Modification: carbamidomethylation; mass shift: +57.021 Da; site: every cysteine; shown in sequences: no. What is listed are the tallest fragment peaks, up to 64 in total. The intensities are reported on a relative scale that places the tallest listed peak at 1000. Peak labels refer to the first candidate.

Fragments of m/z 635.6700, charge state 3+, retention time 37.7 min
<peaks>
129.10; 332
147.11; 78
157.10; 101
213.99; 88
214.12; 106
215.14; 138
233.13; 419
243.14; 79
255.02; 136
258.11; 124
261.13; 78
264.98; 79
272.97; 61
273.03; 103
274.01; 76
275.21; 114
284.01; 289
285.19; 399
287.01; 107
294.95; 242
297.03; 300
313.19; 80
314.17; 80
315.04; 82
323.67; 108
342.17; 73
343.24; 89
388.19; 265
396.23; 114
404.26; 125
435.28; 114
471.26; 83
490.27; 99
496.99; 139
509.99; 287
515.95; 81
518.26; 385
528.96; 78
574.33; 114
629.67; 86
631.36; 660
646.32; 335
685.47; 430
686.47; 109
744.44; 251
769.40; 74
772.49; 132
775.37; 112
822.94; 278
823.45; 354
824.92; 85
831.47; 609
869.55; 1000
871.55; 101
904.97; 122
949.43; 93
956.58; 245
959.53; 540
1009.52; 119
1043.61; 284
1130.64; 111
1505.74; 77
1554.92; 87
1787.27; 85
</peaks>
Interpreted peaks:
y1-H2O: 129.10
y1: 147.11
a2: 233.13
b2: 261.13
y2: 275.21
y6^2+: 343.24
y8^2+: 435.28
a5: 490.27
b5: 518.26
precursor-H2O^3+: 629.67
b6: 646.32
y6: 685.47
y7: 772.49
b7: 775.37
y16^2+: 822.94
y16^2+ isotope: 823.45
y8: 869.55
b9: 949.43
y9: 956.58
y10: 1043.61
y11: 1130.64
Call: PYSGIQESSSPSPLSIKK (99%)
Modified residues: none; Precursor mass error: -0.5 ppm; Share of listed intensity explained: 42%; Bond coverage: 11 of 17; From protein: Calcium-binding and coiled-coil domain-containing protein 2 (CALCOCO2, Q13137); Observed mass: 1903.988 Da

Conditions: Species of origin: Homo sapiens. Precursor fragmentation: HCD.